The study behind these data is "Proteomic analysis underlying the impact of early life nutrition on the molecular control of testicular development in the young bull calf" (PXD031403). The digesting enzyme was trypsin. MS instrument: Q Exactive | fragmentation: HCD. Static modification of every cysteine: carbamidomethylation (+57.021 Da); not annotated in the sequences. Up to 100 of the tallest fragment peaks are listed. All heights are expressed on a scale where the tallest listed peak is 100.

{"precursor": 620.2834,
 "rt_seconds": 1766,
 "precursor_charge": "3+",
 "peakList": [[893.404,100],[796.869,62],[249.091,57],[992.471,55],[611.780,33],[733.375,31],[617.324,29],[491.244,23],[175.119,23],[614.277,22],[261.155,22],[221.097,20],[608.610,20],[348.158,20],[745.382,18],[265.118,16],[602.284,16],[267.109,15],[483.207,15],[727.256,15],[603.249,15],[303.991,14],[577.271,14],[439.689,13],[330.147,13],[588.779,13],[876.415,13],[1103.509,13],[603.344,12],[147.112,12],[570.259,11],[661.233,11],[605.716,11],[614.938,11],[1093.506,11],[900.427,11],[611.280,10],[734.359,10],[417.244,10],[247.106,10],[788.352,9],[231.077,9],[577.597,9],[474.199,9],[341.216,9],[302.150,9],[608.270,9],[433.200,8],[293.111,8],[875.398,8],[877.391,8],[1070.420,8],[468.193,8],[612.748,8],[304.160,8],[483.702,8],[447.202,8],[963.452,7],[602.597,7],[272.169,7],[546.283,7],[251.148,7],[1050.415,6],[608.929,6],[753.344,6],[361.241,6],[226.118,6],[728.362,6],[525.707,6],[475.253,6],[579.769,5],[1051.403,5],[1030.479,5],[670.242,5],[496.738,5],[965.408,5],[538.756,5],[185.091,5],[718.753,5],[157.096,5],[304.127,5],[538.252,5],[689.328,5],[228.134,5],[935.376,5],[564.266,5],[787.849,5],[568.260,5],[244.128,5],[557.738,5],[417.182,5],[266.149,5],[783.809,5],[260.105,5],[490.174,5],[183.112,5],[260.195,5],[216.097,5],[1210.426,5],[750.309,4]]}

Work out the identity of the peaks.
175.119 [y1]; 304.160 [y2]; 417.244 [y3]; 546.283 [y4]; 617.324 [y5]; 745.382 [y6]; 876.415 [y7]; 963.452 [y8]; 753.344 [y12++]; 796.869 [y13++]; 577.271 [y14+++]; 267.109 [b2]; 557.738 [b9++]; 728.362 [y6-NH3]; 788.352 [y13-NH3++]; 750.309 [b6-H2O]; 439.689 [b7-H2O++]; 965.408 [b8-H2O]; 483.207 [b8-H2O++]; 483.702 [b8-NH3++]; 612.748 [b10-H2O++]; 614.277 [precursor-H2O+++]

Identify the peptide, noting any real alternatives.
1. EHSEREQSMQAELER, probability 0.99
Probable second peptide in the scan: M[Oxidation]TVCLETENK (2+), giving 147.112 [y1]; 249.091 [b2]; 261.155 [y2]; 348.158 [b3]; 491.244 [y4]; 733.375 [y6]; 893.404 [y7]; 992.471 [y8]